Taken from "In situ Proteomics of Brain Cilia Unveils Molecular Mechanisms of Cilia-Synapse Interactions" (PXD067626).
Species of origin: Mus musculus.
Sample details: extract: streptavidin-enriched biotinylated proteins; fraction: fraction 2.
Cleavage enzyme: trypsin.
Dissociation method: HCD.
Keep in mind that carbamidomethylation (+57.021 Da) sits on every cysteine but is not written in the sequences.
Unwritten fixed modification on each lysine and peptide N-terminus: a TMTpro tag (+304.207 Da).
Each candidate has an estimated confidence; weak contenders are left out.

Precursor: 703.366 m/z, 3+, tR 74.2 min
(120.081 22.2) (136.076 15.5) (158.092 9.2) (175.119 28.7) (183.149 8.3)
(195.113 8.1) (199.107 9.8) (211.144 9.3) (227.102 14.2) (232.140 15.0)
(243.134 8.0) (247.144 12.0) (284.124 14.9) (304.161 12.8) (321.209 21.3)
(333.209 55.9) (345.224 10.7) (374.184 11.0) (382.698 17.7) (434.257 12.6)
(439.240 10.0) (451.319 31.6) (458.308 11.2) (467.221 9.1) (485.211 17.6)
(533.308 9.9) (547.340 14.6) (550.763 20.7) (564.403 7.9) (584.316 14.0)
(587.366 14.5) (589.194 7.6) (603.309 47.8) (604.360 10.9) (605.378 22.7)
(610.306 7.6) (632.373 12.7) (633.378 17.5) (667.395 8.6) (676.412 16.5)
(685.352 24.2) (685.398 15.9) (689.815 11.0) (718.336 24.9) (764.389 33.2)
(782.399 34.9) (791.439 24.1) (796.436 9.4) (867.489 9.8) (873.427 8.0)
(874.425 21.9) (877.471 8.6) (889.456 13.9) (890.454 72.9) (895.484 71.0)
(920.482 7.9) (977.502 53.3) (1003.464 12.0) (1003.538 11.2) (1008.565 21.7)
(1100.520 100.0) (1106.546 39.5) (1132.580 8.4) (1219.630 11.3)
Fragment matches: 175.119 y1 +R, 304.161 y2 +E, 603.309 y5 +GIE, 718.336 y6 +N[+0.9840], 874.425 y8 +GV, 1003.464 y9 +E, 1100.520 y10 +P, 550.763 y10²⁺, 782.399 b4, 895.484 b5 +L, 1008.565 b6 +I, 158.092 y1-NH3, 764.389 b4-H2O, 877.471 b5-H2O, 867.489 a5, 284.124 int. PEG, 120.081 imm. F
ID: DNFTLIPEGVN[+0.9840]GIEER, probability 99%
Molecular formula: C86[13C]7H147N21[15N]2O32; Measured neutral mass: 2107.076 Da; Order not fixed by the main ion series: D1-T4, G9-V10, G12-E14